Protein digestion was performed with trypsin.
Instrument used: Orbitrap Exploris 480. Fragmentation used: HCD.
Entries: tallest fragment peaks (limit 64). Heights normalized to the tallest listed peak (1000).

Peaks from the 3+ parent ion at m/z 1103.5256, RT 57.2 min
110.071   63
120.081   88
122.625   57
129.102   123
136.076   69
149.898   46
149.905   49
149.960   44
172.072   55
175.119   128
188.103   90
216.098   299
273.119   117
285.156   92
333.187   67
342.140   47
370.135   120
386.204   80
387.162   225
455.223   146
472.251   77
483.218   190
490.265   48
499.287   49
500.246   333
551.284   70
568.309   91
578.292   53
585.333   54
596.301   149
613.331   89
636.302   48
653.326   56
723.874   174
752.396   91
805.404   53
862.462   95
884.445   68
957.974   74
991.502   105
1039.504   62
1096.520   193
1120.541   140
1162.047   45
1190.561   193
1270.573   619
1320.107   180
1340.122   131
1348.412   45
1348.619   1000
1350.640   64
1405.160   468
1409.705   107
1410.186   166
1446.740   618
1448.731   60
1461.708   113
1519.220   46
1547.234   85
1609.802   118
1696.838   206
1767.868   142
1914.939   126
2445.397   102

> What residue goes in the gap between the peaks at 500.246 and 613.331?
A residue mass of 113.084, that of leucine or isoleucine (L/I), matches the observed gap of 113.085.

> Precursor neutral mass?
It is 3307.555 Da, since (m/z − 1.00728) × 3 gives that value.

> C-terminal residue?
Arginine, written R.

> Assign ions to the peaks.
y1 at 175.119 | y3 at 333.187 | y8 at 862.462 | y9 at 991.502 | y10 at 1120.541 | y13 at 1446.740 | y13^2+ at 723.874 | y14 at 1609.802 | y14^2+ at 805.404 | y15 at 1696.838 | y16 at 1767.868 | y16^2+ at 884.445 | y17 at 1914.939 | y17^2+ at 957.974 | y18^2+ at 1039.504 | y19^2+ at 1096.520 | y20^2+ at 1162.047 | y21^2+ at 1190.561 | y22^2+ at 1270.573 | y23^2+ at 1320.107 | y24^2+ at 1348.619 | y25^2+ at 1405.160 | y26^2+ at 1461.708 | y28^2+ at 1547.234 | b2 at 216.098 | b3 at 273.119 | b4 at 387.162 | b5 at 500.246 | b6 at 613.331 | b4-NH3 at 370.135 | b5-NH3 at 483.218 | b6-NH3 at 596.301 | b7-NH3 at 653.326 | b8-NH3 at 752.396 | a2 at 188.103 | a5 at 472.251 | a6 at 585.333 | GN internal at 172.072 | GNL internal at 285.156 | TGNL internal at 386.204 | YPTK internal at 490.265 | immonium F at 120.081 | immonium Y at 136.076

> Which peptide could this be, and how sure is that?
NTGNLLGVC[+57.0215]GMNYFASYPTKEESETLVSAR
Conf.: high

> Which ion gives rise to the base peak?
The peak at m/z 1348.619 is assigned to y24^2+, which represents the last 24 residues (GVCGMNYFASYPTKEESETLVSAR), charge 2+.

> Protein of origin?
P34 probable thiol protease (P22895, Glycine max), residues 338 to 367; the same sequence is also encoded elsewhere (other genes: 1).

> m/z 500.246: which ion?
mz=500.246; ion=b5; description=the first 5 residues (NTGNL), charge 1+